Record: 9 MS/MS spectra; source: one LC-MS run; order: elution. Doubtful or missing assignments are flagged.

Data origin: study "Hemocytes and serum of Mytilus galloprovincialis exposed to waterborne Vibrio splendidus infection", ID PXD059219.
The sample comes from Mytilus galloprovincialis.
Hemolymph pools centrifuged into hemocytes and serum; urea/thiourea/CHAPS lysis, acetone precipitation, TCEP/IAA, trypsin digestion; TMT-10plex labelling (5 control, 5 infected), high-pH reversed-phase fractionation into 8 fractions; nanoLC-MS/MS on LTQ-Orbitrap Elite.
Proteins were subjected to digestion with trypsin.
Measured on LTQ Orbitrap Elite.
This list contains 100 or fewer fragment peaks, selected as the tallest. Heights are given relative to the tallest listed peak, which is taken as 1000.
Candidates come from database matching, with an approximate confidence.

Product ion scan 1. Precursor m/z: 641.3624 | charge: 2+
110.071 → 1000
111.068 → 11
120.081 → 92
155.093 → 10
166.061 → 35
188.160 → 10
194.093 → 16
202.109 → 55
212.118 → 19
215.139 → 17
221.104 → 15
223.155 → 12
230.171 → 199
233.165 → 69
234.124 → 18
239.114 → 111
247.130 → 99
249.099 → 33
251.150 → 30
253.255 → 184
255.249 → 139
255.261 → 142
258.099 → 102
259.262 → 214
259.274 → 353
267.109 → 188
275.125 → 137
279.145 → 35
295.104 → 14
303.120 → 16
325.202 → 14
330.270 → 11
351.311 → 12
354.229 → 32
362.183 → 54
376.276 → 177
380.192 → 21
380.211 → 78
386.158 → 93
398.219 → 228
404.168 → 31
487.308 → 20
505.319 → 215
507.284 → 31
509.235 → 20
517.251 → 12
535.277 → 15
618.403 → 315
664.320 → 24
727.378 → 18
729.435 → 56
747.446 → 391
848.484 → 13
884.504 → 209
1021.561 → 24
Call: FIHHEIEK[TMT6plex] (confidence 0.99)
What each peak is: 110.07 H immonium, 120.08 F immonium, 223.16 internal IH-CO, 230.17 whole tag, 233.17 a2, 239.11 internal HE-CO, 247.13 internal HH-CO, 249.10 internal HE-H2O, 251.15 internal IH, 267.11 internal HE, 275.13 internal HH, 362.18 internal HEI-H2O, 376.28 y1, 380.19 internal HEI, 380.21 b3-H2O, 386.16 internal HHE-H2O, 398.22 b3, 404.17 internal HHE, 487.31 y2-H2O, 505.32 y2, 507.28 a4, 509.24 internal HEIE, 517.25 internal IHHE, 535.28 b4, 618.40 y3, 664.32 b5, 729.44 y4-H2O, 747.45 y4, 884.50 y5, 1021.56 y6

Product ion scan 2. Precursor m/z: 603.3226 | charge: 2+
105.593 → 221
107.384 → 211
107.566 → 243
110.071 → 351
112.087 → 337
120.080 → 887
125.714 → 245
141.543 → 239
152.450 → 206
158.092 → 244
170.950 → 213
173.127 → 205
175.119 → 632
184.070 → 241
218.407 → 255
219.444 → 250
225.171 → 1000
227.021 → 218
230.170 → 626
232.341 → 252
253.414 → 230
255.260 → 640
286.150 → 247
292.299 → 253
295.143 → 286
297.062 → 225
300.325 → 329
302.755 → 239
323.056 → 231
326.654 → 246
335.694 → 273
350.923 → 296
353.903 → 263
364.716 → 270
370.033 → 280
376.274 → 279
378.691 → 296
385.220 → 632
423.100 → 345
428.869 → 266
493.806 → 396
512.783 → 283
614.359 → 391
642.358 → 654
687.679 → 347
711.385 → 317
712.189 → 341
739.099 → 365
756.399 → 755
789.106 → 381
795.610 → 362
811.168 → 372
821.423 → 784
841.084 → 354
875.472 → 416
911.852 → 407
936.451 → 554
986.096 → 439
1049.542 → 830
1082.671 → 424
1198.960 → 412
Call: RLDGSINFQR (confidence 0.99)
What each peak is: 112.09 R-NH3 immonium, 120.08 F immonium, 158.09 y1-NH3, 175.12 y1, 286.15 y2-NH3, 385.22 b3, 614.36 a6, 642.36 b6, 756.40 b7, 821.42 y7, 936.45 y8, 1049.54 y9

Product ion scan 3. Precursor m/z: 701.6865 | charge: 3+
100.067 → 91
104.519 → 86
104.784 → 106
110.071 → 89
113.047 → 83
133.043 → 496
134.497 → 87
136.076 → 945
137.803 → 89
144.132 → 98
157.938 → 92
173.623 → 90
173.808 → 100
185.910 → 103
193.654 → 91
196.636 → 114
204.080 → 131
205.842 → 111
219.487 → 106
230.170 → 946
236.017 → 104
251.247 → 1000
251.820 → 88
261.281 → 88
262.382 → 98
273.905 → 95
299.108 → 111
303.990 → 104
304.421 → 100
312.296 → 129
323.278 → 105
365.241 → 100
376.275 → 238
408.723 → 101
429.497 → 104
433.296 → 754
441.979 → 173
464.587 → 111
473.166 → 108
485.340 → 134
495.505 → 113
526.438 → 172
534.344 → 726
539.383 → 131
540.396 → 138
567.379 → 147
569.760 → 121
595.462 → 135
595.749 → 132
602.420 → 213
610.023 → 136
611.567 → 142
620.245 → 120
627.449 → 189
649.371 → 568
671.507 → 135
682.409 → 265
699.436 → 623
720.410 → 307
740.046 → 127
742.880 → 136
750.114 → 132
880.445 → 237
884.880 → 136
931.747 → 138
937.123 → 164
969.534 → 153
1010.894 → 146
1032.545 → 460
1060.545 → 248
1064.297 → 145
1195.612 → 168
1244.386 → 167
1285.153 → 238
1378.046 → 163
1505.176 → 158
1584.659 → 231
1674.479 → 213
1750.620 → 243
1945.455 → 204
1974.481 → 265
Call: [TMT6plex]-VRVN[Deamidated]SGGC[Carbamidomethyl]YC[Carbamidomethyl]ADTGK[TMT6plex] (confidence 0.90)
What each peak is: 133.04 C(cam) immonium, 136.08 Y immonium, 230.17 whole tag, 376.28 y1, 433.30 y2, 485.34 b2, 534.34 y3, 567.38 b3-NH3, 649.37 y4, 682.41 b4-NH3, 699.44 b4, 720.41 y5, 880.45 y6, 1032.55 a8, 1060.55 b8

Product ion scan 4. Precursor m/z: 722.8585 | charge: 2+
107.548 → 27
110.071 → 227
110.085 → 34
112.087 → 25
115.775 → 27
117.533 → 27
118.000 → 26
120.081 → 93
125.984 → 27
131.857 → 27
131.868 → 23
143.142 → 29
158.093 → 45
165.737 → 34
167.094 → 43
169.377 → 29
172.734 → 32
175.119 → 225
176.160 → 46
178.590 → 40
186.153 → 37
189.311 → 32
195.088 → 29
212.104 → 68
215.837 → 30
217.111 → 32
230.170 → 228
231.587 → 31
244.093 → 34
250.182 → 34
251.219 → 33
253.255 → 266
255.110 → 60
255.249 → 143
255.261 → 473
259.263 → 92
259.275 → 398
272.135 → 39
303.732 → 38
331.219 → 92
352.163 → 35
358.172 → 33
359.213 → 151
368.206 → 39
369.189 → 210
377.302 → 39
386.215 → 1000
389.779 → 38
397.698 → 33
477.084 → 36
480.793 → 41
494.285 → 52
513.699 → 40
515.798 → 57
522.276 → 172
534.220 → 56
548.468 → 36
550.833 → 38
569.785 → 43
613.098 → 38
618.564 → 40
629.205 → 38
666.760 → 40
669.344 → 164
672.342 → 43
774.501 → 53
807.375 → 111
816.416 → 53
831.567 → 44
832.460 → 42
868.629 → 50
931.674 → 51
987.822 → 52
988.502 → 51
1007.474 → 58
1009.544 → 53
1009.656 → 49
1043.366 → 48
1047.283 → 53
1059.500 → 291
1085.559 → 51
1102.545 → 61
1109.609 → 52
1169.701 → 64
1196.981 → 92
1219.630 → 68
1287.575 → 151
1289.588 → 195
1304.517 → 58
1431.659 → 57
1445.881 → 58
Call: [TMT6plex]-EYFFQDPNR (confidence 0.98)
What each peak is: 112.09 R-NH3 immonium, 120.08 F immonium, 158.09 y1-NH3, 175.12 y1, 230.17 whole tag, 272.14 y2-NH3, 331.22 a1, 359.21 b1, 368.21 y3-H2O, 369.19 y3-NH3, 386.22 y3, 494.29 a2, 522.28 b2, 669.34 b3, 816.42 b4, 1059.50 b6

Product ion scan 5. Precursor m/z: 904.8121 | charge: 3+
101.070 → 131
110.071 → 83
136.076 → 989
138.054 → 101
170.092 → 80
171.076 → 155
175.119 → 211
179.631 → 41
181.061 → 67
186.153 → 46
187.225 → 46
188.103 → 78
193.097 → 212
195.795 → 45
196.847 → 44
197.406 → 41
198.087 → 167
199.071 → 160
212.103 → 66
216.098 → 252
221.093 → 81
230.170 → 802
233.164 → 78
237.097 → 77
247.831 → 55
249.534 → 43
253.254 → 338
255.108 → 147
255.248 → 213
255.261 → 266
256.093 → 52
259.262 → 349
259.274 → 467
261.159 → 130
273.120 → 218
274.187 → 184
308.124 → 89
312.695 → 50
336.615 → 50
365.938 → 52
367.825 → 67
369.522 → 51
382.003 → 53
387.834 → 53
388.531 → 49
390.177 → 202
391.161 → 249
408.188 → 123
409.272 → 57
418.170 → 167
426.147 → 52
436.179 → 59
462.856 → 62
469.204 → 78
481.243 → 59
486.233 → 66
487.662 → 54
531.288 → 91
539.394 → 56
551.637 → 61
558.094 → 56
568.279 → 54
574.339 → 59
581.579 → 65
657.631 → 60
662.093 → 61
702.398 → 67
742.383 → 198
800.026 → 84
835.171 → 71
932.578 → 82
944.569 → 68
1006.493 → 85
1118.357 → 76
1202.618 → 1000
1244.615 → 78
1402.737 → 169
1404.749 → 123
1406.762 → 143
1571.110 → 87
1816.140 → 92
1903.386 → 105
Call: QSGYIFIQTDK[TMT6plex]PVYTPNQEVR (confidence 0.90)
What each peak is: 101.07 a1, 136.08 Y immonium, 175.12 y1, 188.10 a2, 198.09 b2-H2O, 199.07 b2-NH3, 216.10 b2, 230.17 whole tag, 255.11 b3-H2O, 256.09 b3-NH3, 273.12 b3, 274.19 y2, 308.12 internal SGY, 408.19 a4, 418.17 b4-H2O, 436.18 b4, 469.20 internal PNQE, 481.24 internal GYIF, 531.29 y4, 574.34 internal TDK[TMT6plex], 702.40 internal QTDK[TMT6plex], 742.38 y6, 1006.49 y8, 1202.62 y10

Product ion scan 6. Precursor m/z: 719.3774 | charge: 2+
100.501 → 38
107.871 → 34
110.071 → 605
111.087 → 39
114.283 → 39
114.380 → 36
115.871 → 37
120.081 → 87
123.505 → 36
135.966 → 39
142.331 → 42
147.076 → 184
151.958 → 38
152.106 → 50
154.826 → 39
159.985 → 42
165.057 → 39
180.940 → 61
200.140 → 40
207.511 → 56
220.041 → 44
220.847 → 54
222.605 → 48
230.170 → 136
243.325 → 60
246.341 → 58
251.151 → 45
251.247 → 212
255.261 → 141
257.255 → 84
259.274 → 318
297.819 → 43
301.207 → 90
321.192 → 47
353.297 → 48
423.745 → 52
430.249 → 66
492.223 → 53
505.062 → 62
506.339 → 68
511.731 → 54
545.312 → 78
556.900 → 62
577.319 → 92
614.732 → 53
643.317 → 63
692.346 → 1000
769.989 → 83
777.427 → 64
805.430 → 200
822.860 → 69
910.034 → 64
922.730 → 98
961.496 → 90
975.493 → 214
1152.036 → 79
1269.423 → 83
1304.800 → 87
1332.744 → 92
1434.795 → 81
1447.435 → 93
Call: [TMT6plex]-AEFDLTSLNAQ (confidence 0.99)
What each peak is: 120.08 F immonium, 147.08 y1, 230.17 whole tag, 301.21 b1, 430.25 b2, 577.32 b3, 692.35 b4, 805.43 b5, 975.49 b7-H2O

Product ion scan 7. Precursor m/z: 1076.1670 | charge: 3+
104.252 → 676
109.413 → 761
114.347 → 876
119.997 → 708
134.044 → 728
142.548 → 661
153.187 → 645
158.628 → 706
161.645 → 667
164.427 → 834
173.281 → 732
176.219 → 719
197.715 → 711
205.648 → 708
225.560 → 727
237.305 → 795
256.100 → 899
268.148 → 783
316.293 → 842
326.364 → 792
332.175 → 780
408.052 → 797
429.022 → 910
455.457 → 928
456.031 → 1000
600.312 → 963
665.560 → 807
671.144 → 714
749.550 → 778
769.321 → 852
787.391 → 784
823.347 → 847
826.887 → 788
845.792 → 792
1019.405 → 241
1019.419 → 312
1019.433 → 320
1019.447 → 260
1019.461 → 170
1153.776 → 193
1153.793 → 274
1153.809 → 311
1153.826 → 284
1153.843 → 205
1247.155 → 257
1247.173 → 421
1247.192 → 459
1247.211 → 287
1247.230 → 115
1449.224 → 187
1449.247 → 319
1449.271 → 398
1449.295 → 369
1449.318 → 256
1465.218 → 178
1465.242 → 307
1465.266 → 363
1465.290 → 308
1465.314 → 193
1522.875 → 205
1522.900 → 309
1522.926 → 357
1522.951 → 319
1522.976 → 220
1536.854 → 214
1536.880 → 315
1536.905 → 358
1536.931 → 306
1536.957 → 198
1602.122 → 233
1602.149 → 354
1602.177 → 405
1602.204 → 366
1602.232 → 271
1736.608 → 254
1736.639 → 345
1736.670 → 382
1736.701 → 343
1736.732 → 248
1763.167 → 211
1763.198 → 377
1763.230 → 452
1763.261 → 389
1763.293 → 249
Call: [TMT6plex]-DWSN[Deamidated]TGSNMTLDTQRLLADQHNYC[Carbamidomethyl]R (confidence 0.15); else [TMT6plex]-DWSNTGSN[Deamidated]MTLDTQRLLADQHNYC[Carbamidomethyl]R (confidence 0.15); else [TMT6plex]-DWSNTGSNMTLDTQRLLADQHN[Deamidated]YC[Carbamidomethyl]R (confidence 0.15); else [TMT6plex]-DWSNTGSNMTLDTQ[Deamidated]RLLADQHNYC[Carbamidomethyl]R (confidence 0.10)
What each peak is (top candidate): 787.39 y12^2+

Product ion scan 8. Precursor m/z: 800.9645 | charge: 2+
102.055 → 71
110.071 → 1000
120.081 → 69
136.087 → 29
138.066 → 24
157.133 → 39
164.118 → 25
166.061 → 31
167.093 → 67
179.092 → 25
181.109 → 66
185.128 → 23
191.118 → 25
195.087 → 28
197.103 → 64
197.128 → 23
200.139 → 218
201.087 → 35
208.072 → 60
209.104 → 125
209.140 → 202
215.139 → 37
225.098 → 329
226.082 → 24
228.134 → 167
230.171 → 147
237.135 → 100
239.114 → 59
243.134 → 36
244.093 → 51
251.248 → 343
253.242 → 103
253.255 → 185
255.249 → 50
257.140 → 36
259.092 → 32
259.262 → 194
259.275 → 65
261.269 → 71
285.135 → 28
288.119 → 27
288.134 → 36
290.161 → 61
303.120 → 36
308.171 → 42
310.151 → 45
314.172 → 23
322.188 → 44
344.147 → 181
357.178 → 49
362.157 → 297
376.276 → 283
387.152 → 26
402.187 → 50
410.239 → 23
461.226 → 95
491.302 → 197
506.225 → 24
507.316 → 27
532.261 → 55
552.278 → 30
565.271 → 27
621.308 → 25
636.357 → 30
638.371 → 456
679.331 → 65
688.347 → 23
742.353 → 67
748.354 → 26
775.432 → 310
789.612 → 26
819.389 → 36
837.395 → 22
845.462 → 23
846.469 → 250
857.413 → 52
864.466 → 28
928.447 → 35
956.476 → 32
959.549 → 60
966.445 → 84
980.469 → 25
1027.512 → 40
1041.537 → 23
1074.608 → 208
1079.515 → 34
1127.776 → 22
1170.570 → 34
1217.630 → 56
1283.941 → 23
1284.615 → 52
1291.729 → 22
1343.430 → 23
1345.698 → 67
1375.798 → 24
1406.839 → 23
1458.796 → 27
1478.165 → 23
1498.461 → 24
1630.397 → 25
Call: NIISVPLIDEMK[TMT6plex] (confidence 0.60)
What each peak is: 102.06 E immonium, 200.14 a2, 228.13 b2, 230.17 whole tag, 376.28 y1, 410.24 b4-H2O, 507.32 y2, 636.36 y3, 864.47 y5, 959.55 y6-H2O, 1074.61 y7

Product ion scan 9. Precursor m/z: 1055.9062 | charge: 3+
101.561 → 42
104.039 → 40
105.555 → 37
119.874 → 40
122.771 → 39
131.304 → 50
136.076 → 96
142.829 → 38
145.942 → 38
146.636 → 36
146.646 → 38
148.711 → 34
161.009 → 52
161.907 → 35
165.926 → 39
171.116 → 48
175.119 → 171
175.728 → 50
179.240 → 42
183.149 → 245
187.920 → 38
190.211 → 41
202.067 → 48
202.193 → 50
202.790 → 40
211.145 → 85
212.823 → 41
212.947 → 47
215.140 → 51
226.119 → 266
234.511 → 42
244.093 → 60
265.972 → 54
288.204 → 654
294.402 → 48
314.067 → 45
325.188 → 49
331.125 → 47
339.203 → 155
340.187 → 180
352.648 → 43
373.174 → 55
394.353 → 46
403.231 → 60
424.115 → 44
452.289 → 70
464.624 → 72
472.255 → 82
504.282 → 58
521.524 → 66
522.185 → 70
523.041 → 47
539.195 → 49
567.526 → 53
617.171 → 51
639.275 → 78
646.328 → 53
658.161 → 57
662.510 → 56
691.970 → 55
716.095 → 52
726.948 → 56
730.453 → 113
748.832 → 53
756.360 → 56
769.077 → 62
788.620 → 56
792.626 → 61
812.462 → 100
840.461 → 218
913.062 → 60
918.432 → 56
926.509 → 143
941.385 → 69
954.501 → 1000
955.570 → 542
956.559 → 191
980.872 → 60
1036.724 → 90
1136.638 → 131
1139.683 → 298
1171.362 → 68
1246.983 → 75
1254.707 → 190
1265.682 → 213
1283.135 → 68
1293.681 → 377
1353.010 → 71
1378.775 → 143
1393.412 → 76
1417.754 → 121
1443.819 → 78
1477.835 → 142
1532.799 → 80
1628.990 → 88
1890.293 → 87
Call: DSIRPLSANPIELVQDYDALPQLITDLR (confidence 0.90)
What each peak is: 136.08 Y immonium, 175.12 y1, 183.15 internal PL-CO, 211.15 internal PL, 215.14 internal IT, 226.12 internal PQ, 244.09 internal QD, 288.20 y2, 325.19 internal NPI, 339.20 internal LPQ, 340.19 internal PIE, 403.23 y3, 452.29 internal LPQL, 472.26 b4, 504.28 y4, 522.19 internal QDYD, 730.45 y6, 812.46 a8, 840.46 b8, 926.51 a9, 954.50 b9, 955.57 y8, 1139.68 y10, 1254.71 y11, 1265.68 a12, 1293.68 b12, 1532.80 y13